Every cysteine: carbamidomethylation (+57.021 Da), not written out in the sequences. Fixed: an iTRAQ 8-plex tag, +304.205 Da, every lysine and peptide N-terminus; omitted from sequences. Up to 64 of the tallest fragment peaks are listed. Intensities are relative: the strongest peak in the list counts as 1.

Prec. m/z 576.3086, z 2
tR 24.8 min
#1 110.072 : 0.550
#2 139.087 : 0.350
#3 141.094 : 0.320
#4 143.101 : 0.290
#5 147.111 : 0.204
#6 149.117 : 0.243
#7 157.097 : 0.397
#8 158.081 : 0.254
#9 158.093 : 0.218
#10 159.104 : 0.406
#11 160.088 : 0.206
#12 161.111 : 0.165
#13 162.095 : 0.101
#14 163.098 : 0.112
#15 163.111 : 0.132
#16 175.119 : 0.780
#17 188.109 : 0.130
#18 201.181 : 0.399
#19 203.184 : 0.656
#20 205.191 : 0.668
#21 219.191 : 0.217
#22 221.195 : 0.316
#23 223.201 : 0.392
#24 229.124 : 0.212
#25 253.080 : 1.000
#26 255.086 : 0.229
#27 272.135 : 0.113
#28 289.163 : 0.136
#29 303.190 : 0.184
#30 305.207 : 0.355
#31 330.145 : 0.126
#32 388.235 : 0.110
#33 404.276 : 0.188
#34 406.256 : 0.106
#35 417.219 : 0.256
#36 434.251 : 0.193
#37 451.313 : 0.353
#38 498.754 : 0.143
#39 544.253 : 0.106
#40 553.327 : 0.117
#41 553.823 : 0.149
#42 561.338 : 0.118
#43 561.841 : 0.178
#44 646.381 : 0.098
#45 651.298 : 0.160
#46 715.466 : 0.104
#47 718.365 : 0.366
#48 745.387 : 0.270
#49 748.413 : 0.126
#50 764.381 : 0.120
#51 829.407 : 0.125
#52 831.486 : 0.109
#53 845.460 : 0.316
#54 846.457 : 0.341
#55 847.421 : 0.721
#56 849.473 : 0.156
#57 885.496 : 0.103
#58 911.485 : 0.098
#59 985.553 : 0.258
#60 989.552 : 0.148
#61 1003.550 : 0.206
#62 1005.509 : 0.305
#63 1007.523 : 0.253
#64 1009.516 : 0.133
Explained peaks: y1 at 175.119 | y3 at 289.163 | y4 at 388.235 | y7 at 718.365 | b1 at 434.251 | b3 at 651.298 | b4 at 764.381 | y1-NH3 at 158.093 | y3-NH3 at 272.135 | b5-H2O at 845.460 | a1 at 406.256 | b5-H2O M+1 at 846.457
Candidate: EGCLVGGR
Probability correct: 95%
Modifications: only the fixed ones
Chemical formula: C40[13C]7H82N15[15N]O15S
Precursor error: -3.9 ppm
Matched intensity: 18%
Bond coverage: 5 of 7
Cleavage: one end was not made by the enzyme

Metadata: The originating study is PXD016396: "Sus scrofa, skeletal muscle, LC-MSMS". Sample origin: Sus scrofa domesticus. Sample details: run type: fraction series; strain: Duroc x Landrace x Large White crossbred; material: longissimus dorsi skeletal muscle; multiplexed diets: control (1.31% lysine), lysine deficiency (0.83% lysine), lysine rescue, pooled reference; fraction: 10. Enzyme used for proteolysis: trypsin. Spectra were recorded on Orbitrap Fusion using HCD fragmentation.